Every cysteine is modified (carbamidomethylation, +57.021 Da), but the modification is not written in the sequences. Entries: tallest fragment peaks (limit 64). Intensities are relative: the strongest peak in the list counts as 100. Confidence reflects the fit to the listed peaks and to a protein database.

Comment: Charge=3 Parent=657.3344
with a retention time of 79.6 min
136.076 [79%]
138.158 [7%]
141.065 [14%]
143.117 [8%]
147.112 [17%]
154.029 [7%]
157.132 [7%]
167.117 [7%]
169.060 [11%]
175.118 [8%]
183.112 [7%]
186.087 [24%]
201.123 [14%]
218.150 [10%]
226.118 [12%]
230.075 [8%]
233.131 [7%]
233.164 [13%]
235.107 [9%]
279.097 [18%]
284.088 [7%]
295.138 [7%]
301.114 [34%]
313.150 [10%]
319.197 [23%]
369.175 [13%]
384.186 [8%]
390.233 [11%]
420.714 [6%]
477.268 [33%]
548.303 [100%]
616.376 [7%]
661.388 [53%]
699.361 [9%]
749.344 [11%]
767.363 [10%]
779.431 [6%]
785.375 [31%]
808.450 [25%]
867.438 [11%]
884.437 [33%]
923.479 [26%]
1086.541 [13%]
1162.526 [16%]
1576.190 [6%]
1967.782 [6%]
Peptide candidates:
1. ANDINKEVYDFLASATAK [0.99]
Modifications: none
Molecular formula: C87H136N22O30
Monoisotopic mass: 1968.9793 Da
Precursor error: +1.1 ppm
Measured neutral mass: 1968.981 Da
Order taken from the database: A1-N2, I4-E7
Assigned peaks:
  548.303 y(6)
  136.076 Imm-Y
  661.388 y(7)
  301.114 b(3)
  884.437 b(8)
  477.268 y(5)
  785.375 b(7)
  923.479 y(9)
  808.450 y(8)
  186.087 b(2)
  319.197 y(3)
  279.097 internal-YD
  147.112 y(1)
  1162.526 b(10)
  201.123 y(2)-NH3
  1086.541 y(10)
  169.060 b(2)-NH3
  390.233 y(4)
  767.363 b(7)-H2O
  218.150 y(2)
  384.186 b(7)-H2O²⁺
  230.075 internal-ND
  284.088 b(3)-NH3

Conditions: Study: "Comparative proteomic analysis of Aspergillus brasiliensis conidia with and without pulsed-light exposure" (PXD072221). The sample derives from Aspergillus brasiliensis CBS 101740. The sample: strain: CBS 101740; material: conidia; treatment: untreated control; dose: 0 J/cm2. The protease used was trypsin. Recorded on Q Exactive HF.